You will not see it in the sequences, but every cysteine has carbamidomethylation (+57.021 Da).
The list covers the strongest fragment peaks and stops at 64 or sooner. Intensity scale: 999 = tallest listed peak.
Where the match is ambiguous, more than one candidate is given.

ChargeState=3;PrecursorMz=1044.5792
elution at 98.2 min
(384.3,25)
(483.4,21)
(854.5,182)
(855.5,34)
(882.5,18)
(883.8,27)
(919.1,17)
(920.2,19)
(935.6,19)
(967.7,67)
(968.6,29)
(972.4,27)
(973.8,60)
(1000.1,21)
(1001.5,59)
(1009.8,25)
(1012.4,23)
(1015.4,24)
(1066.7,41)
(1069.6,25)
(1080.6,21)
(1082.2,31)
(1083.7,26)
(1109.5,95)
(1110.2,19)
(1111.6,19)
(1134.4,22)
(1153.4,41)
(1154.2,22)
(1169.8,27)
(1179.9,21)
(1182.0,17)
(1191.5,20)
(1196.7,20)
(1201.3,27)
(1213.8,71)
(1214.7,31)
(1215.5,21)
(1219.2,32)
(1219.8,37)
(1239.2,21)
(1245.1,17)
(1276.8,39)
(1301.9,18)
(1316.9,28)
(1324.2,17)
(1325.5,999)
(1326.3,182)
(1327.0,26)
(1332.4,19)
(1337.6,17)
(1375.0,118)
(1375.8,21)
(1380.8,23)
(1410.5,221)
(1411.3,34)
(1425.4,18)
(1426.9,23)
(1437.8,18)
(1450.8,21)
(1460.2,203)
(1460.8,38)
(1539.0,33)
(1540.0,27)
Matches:
* NVVAVPDVAEAVRGTDILVFVLPHQFIGR (0.99)
Modifications: none
Bond coverage: 13 of 28
From protein: Glycerol-3-phosphate dehydrogenase [NAD(+)] (GPD1L2, A0A8V0ZEK2)
Residues the ladder does not order: N1-V2, E10-D16, I17-V19, P23-R29
Identified fragments: 384.3 (b4); 483.4 (b5); 854.5 (y7); 855.5 (y7 13C); 967.7 (y8); 968.6 (y8 13C); 1066.7 (y9); 1134.4 (y20++); 1169.8 (y21++); 1213.8 (y10); 1214.7 (y10 13C); 1219.2 (y22++); 1276.8 (y23++); 1325.5 (y24++); 1375.0 (y25++); 1410.5 (y26++); 1460.2 (y27++); 1539.0 (y13); 1540.0 (y13 13C)

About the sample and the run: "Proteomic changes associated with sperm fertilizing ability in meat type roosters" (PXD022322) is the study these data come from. The sample was prepared from Gallus gallus. Recorded for this sample: material: spermatozoa. Protein digestion was performed with trypsin. Tandem mass spectra were obtained on LTQ Orbitrap Velos. Fragment tolerance: 0.5 m/z.